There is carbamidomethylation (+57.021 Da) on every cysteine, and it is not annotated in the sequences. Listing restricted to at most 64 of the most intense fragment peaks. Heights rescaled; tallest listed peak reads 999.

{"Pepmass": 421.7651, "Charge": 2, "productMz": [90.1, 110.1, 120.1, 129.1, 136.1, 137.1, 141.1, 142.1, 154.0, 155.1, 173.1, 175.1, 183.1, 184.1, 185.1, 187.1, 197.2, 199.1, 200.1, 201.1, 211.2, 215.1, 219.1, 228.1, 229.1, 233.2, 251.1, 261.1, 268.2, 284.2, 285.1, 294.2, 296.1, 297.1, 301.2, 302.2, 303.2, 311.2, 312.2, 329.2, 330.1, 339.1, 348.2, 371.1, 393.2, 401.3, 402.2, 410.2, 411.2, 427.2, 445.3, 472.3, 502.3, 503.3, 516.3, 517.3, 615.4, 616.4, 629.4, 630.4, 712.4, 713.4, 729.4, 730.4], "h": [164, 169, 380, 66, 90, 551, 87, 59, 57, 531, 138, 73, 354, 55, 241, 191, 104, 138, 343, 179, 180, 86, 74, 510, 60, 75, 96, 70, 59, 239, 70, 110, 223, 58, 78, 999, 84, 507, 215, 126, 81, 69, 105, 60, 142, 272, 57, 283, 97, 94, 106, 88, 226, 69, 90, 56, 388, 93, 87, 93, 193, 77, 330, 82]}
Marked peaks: 155.1 is y1 +K[+8.0142], 302.2 is y2 +F, 401.3 is y3 +V, 502.3 is y4 +T, 615.4 is y5 +L, 729.4 is y6 +N, 228.1 is b2 +IN, 137.1 is y1-H2O, 284.2 is y2-H2O, 712.4 is y6-NH3, 211.2 is b2-NH3, 200.1 is a2, 120.1 is imm(F), 402.2 is y3 isotope, 503.3 is y4 isotope, 616.4 is y5 isotope, 713.4 is y6-NH3 isotope, 730.4 is y6 isotope
Putative IDs:
#1 INLTVFK[+8.0142]: 0.99
Molecular formula: C34[13C]6H67N7[15N]2O10
Backbone bonds with an ion: 6 of 6
From protein: Zinc finger CCCH domain-containing protein 7A (ZC3H7A, Q8IWR0)
Species: Homo sapiens
Measured neutral mass: 841.516 Da

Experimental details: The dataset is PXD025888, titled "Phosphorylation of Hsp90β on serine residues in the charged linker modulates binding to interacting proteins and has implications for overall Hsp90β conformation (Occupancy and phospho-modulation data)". Sample organism: Homo sapiens. Acquisition instrument: Orbitrap Fusion. Fragment tolerance: 0.5 m/z.